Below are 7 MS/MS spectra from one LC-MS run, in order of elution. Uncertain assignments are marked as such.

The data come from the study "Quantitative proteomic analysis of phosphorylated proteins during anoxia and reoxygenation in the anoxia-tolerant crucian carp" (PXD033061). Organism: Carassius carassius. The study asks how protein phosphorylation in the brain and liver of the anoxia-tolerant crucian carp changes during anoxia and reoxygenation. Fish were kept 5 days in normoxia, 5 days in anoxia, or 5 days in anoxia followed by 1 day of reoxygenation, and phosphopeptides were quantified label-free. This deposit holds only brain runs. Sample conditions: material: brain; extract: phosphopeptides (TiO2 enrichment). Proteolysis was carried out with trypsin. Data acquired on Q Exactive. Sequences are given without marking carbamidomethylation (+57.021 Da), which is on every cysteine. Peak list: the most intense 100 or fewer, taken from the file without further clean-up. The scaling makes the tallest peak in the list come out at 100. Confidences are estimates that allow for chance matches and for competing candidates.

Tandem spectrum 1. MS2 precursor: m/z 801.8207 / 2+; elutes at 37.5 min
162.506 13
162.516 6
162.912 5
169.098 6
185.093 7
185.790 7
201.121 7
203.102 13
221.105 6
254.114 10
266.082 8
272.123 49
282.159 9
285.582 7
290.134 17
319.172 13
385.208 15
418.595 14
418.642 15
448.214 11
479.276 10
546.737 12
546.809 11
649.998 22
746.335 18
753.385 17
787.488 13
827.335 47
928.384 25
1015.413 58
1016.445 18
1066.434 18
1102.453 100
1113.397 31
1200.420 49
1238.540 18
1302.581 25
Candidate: TTSLSSTYS[Phospho]M[Oxidation]EGSR
Confidence: 0.98
Alternatives: -
Error: -0.7 ppm
Intensity explained: 60%
Residues the ladder does not order: S6-M10, G12-R14
Peaks accounted for: 1102.453 is y10-H3PO4; 1015.413 is y9-H3PO4; 1200.420 is y10; 272.123 is b3-H2O; 827.335 is y7-H3PO4; 1113.397 is y9; 928.384 is y8-H3PO4; 290.134 is b3; 385.208 is b4-H2O; 203.102 is b2; 319.172 is y3; 448.214 is y4; 185.093 is b2-H2O; 201.121 is SL internal

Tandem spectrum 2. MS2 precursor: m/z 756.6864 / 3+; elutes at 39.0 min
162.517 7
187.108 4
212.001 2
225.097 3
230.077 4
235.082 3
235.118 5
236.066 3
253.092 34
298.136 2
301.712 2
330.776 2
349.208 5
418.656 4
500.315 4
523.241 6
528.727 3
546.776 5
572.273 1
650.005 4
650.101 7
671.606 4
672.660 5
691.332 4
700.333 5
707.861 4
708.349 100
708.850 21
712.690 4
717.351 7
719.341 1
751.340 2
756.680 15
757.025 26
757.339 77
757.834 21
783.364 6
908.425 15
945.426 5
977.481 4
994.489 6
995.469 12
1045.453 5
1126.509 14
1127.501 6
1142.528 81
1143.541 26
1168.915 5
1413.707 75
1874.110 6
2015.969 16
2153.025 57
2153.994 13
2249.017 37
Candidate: DHKTEEALAMPHSEDLDTTK
Confidence: 0.90
Alternatives: -
Error: -0.1 ppm
Intensity explained: 38%
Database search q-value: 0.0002
Residues the ladder does not order: K3-A9, S13-D17, T18-K20
Peaks accounted for: 1142.528 is y10; 2153.025 is y19; 253.092 is b2; 1143.541 is y10 isotope; 2015.969 is y18; 756.680 is prec+++; 908.425 is y8; 1126.509 is b10; 995.469 is b9; 523.241 is y9++; 349.208 is y3; 235.118 is PH internal; 672.660 is y18+++; 977.481 is b9-H2O; 225.097 is a2; 235.082 is b2-H2O

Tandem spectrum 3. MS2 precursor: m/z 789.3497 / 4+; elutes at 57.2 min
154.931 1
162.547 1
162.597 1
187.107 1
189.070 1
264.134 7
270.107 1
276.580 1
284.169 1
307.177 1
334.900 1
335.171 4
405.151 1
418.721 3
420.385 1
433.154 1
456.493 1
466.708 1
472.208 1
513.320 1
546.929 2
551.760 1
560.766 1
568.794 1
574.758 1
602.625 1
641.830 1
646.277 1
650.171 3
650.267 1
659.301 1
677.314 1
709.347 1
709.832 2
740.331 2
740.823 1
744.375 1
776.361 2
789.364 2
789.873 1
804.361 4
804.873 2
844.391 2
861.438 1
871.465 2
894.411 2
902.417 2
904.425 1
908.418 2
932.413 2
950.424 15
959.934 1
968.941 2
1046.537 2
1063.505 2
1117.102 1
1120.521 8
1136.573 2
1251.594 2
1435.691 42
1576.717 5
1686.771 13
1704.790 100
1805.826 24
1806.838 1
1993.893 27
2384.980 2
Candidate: S[Phospho]PPAPTGTDSGIGMTPGDPSDHQTTLQGSHK
Confidence: 0.75
Alternatives: SPPAPTGTDS[Phospho]GIGMTPGDPSDHQTTLQGSHK, probability 0.15
Peaks accounted for for the first candidate: 1704.790 is y16; 1435.691 is y13; 1993.893 is y19; 1805.826 is y17; 950.424 is b11-H3PO4; 1686.771 is y16-H2O; 1120.521 is b13-H3PO4; 264.134 is b3-H3PO4; 335.171 is b4-H3PO4; 804.361 is y15++; 968.941 is y18++; 844.391 is y16-NH3++; 1063.505 is b12-H3PO4; 1136.573 is y10; 2384.980 is b24; 709.832 is y13-NH3++; 894.411 is y17-H2O++; 871.465 is y8; 1251.594 is y11; 959.934 is y18-H2O++; 270.107 is PGD internal; 284.169 is y2; 709.347 is y13-H2O++; 405.151 is a4; 568.794 is y10++; 602.625 is y17+++; 433.154 is b4; 189.070 is GM internal; 1806.838 is y17 isotope

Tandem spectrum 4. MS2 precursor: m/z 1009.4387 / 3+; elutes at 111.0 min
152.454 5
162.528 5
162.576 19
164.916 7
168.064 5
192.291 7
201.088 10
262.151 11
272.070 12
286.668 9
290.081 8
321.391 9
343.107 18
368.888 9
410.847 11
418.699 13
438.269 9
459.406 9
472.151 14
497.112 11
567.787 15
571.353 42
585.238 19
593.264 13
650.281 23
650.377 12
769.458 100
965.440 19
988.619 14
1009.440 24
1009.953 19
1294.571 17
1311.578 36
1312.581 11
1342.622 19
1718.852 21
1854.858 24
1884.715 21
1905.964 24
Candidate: ECAEILLQHGCPSETS[Phospho]PTS[Phospho]PTPVLSR
Confidence: 0.35
Alternatives: ECAEILLQHGCPSET[Phospho]SPTS[Phospho]PTPVLSR, probability 0.10; ECAEILLQHGCPS[Phospho]ETSPTS[Phospho]PTPVLSR, probability 0.05
Peaks accounted for for the first candidate: 769.458 is y7; 571.353 is y5; 1311.578 is b11; 1009.440 is prec+++; 585.238 is b5-H2O; 343.107 is b3-H2O; 1294.571 is b11-NH3; 567.787 is y10++; 472.151 is b4-H2O; 272.070 is b2-H2O; 1312.581 is b11 isotope; 262.151 is y2; 201.088 is AE internal; 290.081 is b2

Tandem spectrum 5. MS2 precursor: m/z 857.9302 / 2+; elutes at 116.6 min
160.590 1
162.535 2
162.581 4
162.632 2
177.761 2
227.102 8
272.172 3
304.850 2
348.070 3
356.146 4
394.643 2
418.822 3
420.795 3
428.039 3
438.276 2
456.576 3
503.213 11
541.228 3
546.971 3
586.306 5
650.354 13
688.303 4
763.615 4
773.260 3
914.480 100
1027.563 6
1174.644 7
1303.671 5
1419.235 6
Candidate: ANPEEFIPVFANNPR
Confidence: 0.90
Alternatives: -
Error: -0.9 ppm
Intensity explained: 69%
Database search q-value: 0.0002
Residues the ladder does not order: A1-E4, P8-N13, P14-R15
Peaks accounted for: 914.480 is y8; 503.213 is PEEF internal; 227.102 is PE internal; 1174.644 is y10; 1027.563 is y9; 1303.671 is y11; 688.303 is b6; 356.146 is PEE internal; 541.228 is b5; 272.172 is y2

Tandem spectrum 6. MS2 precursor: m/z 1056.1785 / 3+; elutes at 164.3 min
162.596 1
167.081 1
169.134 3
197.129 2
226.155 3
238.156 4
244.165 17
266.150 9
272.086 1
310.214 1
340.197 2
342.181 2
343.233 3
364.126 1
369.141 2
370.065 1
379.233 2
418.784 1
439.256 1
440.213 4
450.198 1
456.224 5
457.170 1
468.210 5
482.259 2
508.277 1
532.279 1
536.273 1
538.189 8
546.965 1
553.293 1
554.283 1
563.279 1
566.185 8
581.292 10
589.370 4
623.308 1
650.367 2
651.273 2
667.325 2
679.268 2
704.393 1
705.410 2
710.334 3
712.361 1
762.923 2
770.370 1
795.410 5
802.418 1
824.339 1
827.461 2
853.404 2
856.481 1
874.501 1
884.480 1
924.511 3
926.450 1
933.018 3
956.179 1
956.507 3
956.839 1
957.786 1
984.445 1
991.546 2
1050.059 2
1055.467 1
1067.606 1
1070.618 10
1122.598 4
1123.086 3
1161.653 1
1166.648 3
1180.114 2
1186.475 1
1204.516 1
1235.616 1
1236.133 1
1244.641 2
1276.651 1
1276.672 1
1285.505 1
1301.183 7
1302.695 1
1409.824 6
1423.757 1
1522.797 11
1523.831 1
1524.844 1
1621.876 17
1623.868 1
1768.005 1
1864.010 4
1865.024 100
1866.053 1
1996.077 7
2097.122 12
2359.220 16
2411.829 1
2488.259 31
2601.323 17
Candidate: SDS[Phospho]PVIEDFTMPPFNPNKPVGLDFVVPK
Confidence: 0.75
Alternatives: S[Phospho]DSPVIEDFTMPPFNPNKPVGLDFVVPK, probability 0.25
Peaks accounted for for the first candidate: 1865.024 is y17; 2488.259 is y22; 2601.323 is y23; 244.165 is y2; 2359.220 is y21; 2097.122 is y19; 1070.618 is y10; 581.292 is b6-H3PO4; 538.189 is a5; 566.185 is b5; 1301.183 is y23++; 1996.077 is y18; 1409.824 is y13; 456.224 is PPFN internal; 468.210 is b5-H3PO4; 589.370 is y5; 1122.598 is y20++; 710.334 is b7-H3PO4; 343.233 is y3; 924.511 is y17-NH3++; 933.018 is y17++; 226.155 is y2-H2O; 169.134 is PV-CO internal; 705.410 is y13++; 651.273 is a6; 679.268 is b6; 827.461 is y15-NH3++; 369.141 is b4-H3PO4; 342.181 is PPF internal; 340.197 is PNK internal; 1244.641 is y22++; 197.129 is PV internal; 1180.114 is y21++; 482.259 is PVGLD internal; 1236.133 is y22-NH3++; 1204.516 is b11-H3PO4; 1768.005 is y16; 874.501 is y8; 370.065 is b3; 884.480 is y16++; 1235.616 is y22-H2O++; 856.481 is y8-H2O; 554.283 is PVIED internal; 364.126 is S[Phospho]PV internal; 439.256 is PVIE internal; 272.086 is b3-H3PO4; 704.393 is y6; 310.214 is PVI internal

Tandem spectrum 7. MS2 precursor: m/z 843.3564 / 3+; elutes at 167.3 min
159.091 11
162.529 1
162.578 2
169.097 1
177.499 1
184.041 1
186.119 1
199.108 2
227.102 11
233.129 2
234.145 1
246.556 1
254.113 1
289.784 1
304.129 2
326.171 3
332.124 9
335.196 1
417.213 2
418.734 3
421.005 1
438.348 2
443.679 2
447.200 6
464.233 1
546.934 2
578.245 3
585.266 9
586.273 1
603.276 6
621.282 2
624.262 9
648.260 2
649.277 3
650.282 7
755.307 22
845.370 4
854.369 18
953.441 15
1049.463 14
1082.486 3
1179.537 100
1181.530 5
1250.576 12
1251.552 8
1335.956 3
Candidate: DSFIGT[Phospho]PYWMAPEVVMCETSK
Confidence: 0.75
Alternatives: DS[Phospho]FIGTPYWMAPEVVMCETSK, probability 0.20
Peaks accounted for for the first candidate: 1179.537 is y10; 755.307 is y6; 854.369 is y7; 953.441 is y8; 1049.463 is b9-H3PO4; 1250.576 is y11; 159.091 is y3-H2O++; 227.102 is PE internal; 332.124 is b3-H2O; 624.262 is y5; 1251.552 is b11-H3PO4; 447.200 is PYW internal; 603.276 is b6-H3PO4; 326.171 is PEV internal; 578.245 is PYWM internal; 1082.486 is y9; 649.277 is PYWMA internal; 199.108 is PE-CO internal; 464.233 is y4; 335.196 is y3; 169.097 is AP internal; 234.145 is y2